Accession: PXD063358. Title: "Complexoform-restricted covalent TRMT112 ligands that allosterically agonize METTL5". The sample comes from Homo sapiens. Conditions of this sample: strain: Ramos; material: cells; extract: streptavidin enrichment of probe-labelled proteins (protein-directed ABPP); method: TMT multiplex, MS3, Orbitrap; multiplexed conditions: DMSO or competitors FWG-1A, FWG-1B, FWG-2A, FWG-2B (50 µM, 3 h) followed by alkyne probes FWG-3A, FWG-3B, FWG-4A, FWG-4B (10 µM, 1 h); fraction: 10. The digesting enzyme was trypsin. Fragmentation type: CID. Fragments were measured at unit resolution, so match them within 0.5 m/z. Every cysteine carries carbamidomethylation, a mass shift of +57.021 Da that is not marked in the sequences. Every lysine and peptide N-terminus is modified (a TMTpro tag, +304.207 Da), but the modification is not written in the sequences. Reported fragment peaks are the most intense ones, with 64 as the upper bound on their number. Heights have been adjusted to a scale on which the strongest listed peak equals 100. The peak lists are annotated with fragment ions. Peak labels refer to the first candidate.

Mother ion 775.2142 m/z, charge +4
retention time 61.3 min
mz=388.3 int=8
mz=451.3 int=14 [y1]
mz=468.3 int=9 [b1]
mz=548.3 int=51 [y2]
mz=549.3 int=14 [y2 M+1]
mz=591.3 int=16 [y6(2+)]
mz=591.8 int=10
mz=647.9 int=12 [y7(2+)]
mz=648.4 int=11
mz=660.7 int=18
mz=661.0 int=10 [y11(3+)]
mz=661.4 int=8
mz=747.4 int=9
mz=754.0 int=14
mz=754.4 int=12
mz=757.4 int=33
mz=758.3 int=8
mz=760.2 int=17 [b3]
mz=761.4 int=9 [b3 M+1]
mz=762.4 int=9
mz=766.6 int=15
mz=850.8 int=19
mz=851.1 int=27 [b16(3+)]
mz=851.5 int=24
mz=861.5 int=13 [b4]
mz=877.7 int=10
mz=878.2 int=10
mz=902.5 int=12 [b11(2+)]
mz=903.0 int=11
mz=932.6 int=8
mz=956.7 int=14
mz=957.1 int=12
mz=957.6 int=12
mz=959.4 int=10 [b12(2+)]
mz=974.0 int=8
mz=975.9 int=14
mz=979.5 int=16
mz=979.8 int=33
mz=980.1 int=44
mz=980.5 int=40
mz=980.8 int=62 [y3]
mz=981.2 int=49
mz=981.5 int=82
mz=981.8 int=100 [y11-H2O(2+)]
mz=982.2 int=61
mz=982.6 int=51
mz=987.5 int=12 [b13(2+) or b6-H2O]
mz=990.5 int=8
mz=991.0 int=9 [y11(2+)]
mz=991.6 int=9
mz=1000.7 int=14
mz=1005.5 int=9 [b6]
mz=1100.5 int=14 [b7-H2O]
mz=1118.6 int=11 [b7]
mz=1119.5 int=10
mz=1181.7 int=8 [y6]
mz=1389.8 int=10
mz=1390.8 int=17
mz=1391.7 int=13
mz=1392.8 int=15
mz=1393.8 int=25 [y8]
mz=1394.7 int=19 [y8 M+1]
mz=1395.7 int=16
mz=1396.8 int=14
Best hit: YYETGSIKPGVIGGSKPK
How sure: 99%
PTMs: only the fixed ones; Calculated monoisotopic mass: 3096.8329 Da; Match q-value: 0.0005; Stretches of unproven order: Y2-E3, G5-S6, K8-G10, G13-S15